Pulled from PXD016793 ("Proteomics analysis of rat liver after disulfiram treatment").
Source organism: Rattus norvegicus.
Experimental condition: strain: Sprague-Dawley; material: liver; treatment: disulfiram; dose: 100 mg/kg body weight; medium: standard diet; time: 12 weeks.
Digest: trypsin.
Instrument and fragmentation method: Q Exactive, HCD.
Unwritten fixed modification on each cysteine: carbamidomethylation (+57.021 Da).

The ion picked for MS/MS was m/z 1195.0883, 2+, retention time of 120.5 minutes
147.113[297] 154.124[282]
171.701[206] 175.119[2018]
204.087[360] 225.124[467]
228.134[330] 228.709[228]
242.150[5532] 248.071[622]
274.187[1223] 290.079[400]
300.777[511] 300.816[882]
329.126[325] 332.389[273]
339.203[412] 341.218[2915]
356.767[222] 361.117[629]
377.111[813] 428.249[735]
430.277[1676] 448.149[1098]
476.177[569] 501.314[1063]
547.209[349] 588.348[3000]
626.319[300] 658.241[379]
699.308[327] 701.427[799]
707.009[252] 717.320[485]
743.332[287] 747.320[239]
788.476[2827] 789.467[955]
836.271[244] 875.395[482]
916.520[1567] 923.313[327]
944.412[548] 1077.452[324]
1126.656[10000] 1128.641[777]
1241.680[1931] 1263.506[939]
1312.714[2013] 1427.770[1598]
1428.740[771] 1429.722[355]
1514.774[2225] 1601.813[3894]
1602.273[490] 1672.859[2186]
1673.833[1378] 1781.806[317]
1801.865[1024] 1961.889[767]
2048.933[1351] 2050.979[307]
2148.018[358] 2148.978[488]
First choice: LQVSCEASSDADPLQSLSAGVVR [very high]
Error: +1.2 ppm | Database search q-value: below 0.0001 | Source protein: RCG20739, isoform CRA_b (Gon7, A6JEL5) | Position in protein: 17-39 | Taxon: Rattus norvegicus | Observed mass: 2388.162 Da
Peak identities:
147.113[297](none) 154.124[282](none)
171.701[206](none) 175.119[2018](y1)
204.087[360](none) 225.124[467](b2-17)
228.134[330](int(QV)) 228.709[228](none)
242.150[5532](b2) 248.071[622](int(SC))
274.187[1223](y2) 290.079[400](int(CE))
300.777[511](none) 300.816[882](none)
329.126[325](none) 332.389[273](none)
339.203[412](int(PLQ)) 341.218[2915](b3)
356.767[222](none) 361.117[629](int(CEA))
377.111[813](int(SCE)) 428.249[735](b4)
430.277[1676](y4) 448.149[1098](int(SCEA))
476.177[569](int(VSCE)) 501.314[1063](y5)
547.209[349](none) 588.348[3000](y6)
626.319[300](none) 658.241[379](none)
699.308[327](b6-18) 701.427[799](y7)
707.009[252](none) 717.320[485](b6)
743.332[287](none) 747.320[239](none)
788.476[2827](y8) 789.467[955](none)
836.271[244](none) 875.395[482](b8)
916.520[1567](y9) 923.313[327](none)
944.412[548](b9-18) 1077.452[324](b10)
1126.656[10000](y11) 1128.641[777](none)
1241.680[1931](y12) 1263.506[939](b12)
1312.714[2013](y13) 1427.770[1598](y14)
1428.740[771](none) 1429.722[355](none)
1514.774[2225](y15) 1601.813[3894](y16)
1602.273[490](none) 1672.859[2186](y17)
1673.833[1378](none) 1781.806[317](none)
1801.865[1024](y18) 1961.889[767](y19)
2048.933[1351](y20) 2050.979[307](none)
2148.018[358](y21) 2148.978[488](none)